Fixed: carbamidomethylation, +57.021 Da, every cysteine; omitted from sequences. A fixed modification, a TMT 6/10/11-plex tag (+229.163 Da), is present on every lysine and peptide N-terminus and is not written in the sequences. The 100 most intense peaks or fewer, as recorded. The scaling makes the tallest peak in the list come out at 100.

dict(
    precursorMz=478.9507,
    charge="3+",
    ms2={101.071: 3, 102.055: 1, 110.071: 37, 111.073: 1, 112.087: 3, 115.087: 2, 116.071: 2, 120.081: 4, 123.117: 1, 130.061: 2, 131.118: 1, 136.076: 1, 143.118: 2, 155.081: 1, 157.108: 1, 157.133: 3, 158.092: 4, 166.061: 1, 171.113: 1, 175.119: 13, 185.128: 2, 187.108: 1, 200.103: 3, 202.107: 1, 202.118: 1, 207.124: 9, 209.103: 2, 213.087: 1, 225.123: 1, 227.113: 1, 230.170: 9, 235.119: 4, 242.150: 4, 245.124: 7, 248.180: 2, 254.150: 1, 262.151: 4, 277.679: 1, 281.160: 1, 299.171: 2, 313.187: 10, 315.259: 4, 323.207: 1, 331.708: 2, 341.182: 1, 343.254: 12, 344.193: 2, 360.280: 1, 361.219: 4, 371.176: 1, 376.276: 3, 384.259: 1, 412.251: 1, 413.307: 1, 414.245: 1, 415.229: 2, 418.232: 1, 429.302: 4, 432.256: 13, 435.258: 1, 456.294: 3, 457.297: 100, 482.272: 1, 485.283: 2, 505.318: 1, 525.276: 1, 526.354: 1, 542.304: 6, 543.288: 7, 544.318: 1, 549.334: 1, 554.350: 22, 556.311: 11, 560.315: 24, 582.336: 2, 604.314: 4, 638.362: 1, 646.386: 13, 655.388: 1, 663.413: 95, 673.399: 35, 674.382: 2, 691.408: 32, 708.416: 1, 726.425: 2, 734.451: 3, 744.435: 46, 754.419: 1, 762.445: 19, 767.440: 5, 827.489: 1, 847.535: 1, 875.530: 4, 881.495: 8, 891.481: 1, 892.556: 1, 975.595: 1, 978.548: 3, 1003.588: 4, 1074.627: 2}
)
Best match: INPHALQAVSR
Confidence in the match: 99%
Modified residues: only the fixed ones | Molecular formula: C60[13C]4H108N19[15N]O17 | Theoretical neutral mass: 1433.8306 Da | Precursor error: -0.2 ppm | Intensity explained: 87% | Bond coverage: 10 of 10 | Precursor neutral mass: 1433.830 Da | Residues the ladder does not order: none
Annotation: immonium Q at 101.071; immonium H at 110.071; immonium H M+1 at 111.073; immonium R-NH3 at 112.087; internal AV-CO at 143.118; y1-H2O+ at 157.108; internal AL-CO at 157.133; y1-NH3+ at 158.092; internal AV at 171.113; y1+ at 175.119; internal AL at 185.128; internal VS at 187.108; internal QA at 200.103; internal PH-CO at 207.124; internal HA at 209.103; whole tag at 230.170; internal PH at 235.119; internal LQ at 242.150; y2-NH3+ at 245.124; y2+ at 262.151; internal QAV at 299.171; internal ALQ at 313.187; a1+ at 315.259; b1+ at 343.254; y3-NH3+ at 344.193; y3+ at 361.219; y4-H2O+ at 414.245; y4-NH3+ at 415.229; a2+ at 429.302; y4+ at 432.256; b2+ at 457.297; a3+ at 526.354; y5-H2O+ at 542.304; y5-NH3+ at 543.288; b3+ at 554.350; y5+ at 560.315; y6-H2O+ at 655.388; a4+ at 663.413; y6+ at 673.399; b4-NH3+ at 674.382; b4+ at 691.408; y7-H2O+ at 726.425; a5+ at 734.451; y7+ at 744.435; b5+ at 762.445; a6+ at 847.535; b6+ at 875.530; y8+ at 881.495; a7+ at 975.595; y9+ at 978.548; b7+ at 1003.588; b8+ at 1074.627

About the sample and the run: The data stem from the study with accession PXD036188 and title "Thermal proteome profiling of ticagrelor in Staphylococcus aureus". Taxonomy: Staphylococcus aureus. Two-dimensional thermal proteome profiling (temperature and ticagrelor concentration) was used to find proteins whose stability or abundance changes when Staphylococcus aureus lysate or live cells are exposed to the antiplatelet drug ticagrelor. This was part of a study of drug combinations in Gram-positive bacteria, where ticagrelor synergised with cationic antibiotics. Recorded for this sample: tmt mix: ticagrelor doses and temperatures (2D thermal proteome profiling). Proteolytic enzyme: trypsin. Data were collected on Q Exactive.